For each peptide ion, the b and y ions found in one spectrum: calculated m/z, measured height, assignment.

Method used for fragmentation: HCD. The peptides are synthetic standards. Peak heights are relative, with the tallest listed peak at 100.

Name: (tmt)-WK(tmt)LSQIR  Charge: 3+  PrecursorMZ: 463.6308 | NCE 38
MZ=175.119; intensity=43; annotation=y1
MZ=288.203; intensity=3; annotation=y2
MZ=387.257; intensity=20; annotation=b2²⁺
MZ=416.250; intensity=6; annotation=b1
MZ=443.799; intensity=18; annotation=b3²⁺
MZ=487.315; intensity=46; annotation=b4²⁺
MZ=503.294; intensity=7; annotation=y4
MZ=551.345; intensity=38; annotation=b5²⁺
MZ=607.887; intensity=15; annotation=b6²⁺
MZ=616.378; intensity=100; annotation=y5
MZ=1101.682; intensity=1; annotation=b5

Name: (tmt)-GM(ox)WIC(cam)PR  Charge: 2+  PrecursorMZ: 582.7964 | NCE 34
MZ=175.119; intensity=87; annotation=y1
MZ=272.172; intensity=100; annotation=y2
MZ=287.192; intensity=53; annotation=b1
MZ=432.202; intensity=37; annotation=y3
MZ=434.227; intensity=21; annotation=b2
MZ=545.286; intensity=45; annotation=y4
MZ=620.306; intensity=61; annotation=b3
MZ=731.366; intensity=47; annotation=y5
MZ=733.390; intensity=61; annotation=b4
MZ=893.421; intensity=24; annotation=b5

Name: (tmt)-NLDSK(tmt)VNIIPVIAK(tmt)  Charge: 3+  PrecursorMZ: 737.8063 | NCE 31
MZ=344.213; intensity=2; annotation=b1
MZ=376.276; intensity=5; annotation=y1
MZ=378.763; intensity=5; annotation=y5²⁺
MZ=435.305; intensity=1; annotation=y6²⁺
MZ=447.313; intensity=8; annotation=y2
MZ=457.297; intensity=1; annotation=b2
MZ=508.811; intensity=3; annotation=b5²⁺
MZ=558.345; intensity=6; annotation=b6²⁺
MZ=560.397; intensity=8; annotation=y3
MZ=572.324; intensity=8; annotation=b3
MZ=615.366; intensity=19; annotation=b7²⁺
MZ=659.465; intensity=3; annotation=y4
MZ=671.908; intensity=49; annotation=b8²⁺
MZ=728.450; intensity=100; annotation=b9²⁺
MZ=756.518; intensity=73; annotation=y5
MZ=776.977; intensity=2; annotation=b10²⁺
MZ=820.547; intensity=11; annotation=y11²⁺
MZ=826.511; intensity=4; annotation=b11²⁺
MZ=869.602; intensity=8; annotation=y6
MZ=878.061; intensity=2; annotation=y12²⁺
MZ=883.053; intensity=3; annotation=b12²⁺
MZ=918.572; intensity=1; annotation=b13²⁺
MZ=934.603; intensity=2; annotation=y13²⁺
MZ=982.686; intensity=2; annotation=y7
MZ=1096.729; intensity=2; annotation=y8
MZ=1342.809; intensity=2; annotation=b8
MZ=1455.894; intensity=3; annotation=b9

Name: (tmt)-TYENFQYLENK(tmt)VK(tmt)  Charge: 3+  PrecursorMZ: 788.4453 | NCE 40
MZ=331.218; intensity=55; annotation=b1
MZ=376.276; intensity=89; annotation=y1
MZ=416.805; intensity=8; annotation=y3²⁺
MZ=473.826; intensity=24; annotation=y4²⁺
MZ=475.344; intensity=44; annotation=y2
MZ=494.281; intensity=37; annotation=b2
MZ=538.347; intensity=13; annotation=y5²⁺
MZ=594.889; intensity=12; annotation=y6²⁺
MZ=623.324; intensity=58; annotation=b3
MZ=676.421; intensity=8; annotation=y7²⁺
MZ=737.367; intensity=100; annotation=b4
MZ=740.450; intensity=6; annotation=y8²⁺
MZ=813.985; intensity=6; annotation=y9²⁺
MZ=832.602; intensity=17; annotation=y3
MZ=871.006; intensity=7; annotation=y10²⁺
MZ=884.435; intensity=46; annotation=b5
MZ=935.527; intensity=3; annotation=y11²⁺
MZ=944.996; intensity=10; annotation=b11²⁺
MZ=946.645; intensity=23; annotation=y4
MZ=994.530; intensity=7; annotation=b12²⁺
MZ=1012.494; intensity=66; annotation=b6
MZ=1017.059; intensity=3; annotation=y12²⁺
MZ=1075.688; intensity=28; annotation=y5
MZ=1175.557; intensity=25; annotation=b7
MZ=1188.772; intensity=18; annotation=y6
MZ=1288.641; intensity=14; annotation=b8
MZ=1351.835; intensity=15; annotation=y7
MZ=1417.684; intensity=11; annotation=b9
MZ=1479.894; intensity=6; annotation=y8
MZ=1531.727; intensity=6; annotation=b10

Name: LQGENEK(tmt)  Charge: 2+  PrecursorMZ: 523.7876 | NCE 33
MZ=242.150; intensity=38; annotation=b2
MZ=299.171; intensity=7; annotation=b3
MZ=376.276; intensity=33; annotation=y1
MZ=428.214; intensity=3; annotation=b4
MZ=467.246; intensity=6; annotation=y6²⁺
MZ=505.318; intensity=14; annotation=y2
MZ=619.361; intensity=24; annotation=y3
MZ=748.404; intensity=6; annotation=y4
MZ=805.425; intensity=100; annotation=y5

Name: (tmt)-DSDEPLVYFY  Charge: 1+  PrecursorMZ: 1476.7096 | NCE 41
MZ=329.150; intensity=1; annotation=y2
MZ=345.197; intensity=20; annotation=b1
MZ=432.229; intensity=10; annotation=b2
MZ=547.256; intensity=100; annotation=b3
MZ=676.299; intensity=33; annotation=b4
MZ=773.352; intensity=28; annotation=b5
MZ=886.436; intensity=11; annotation=b6
MZ=985.504; intensity=1; annotation=b7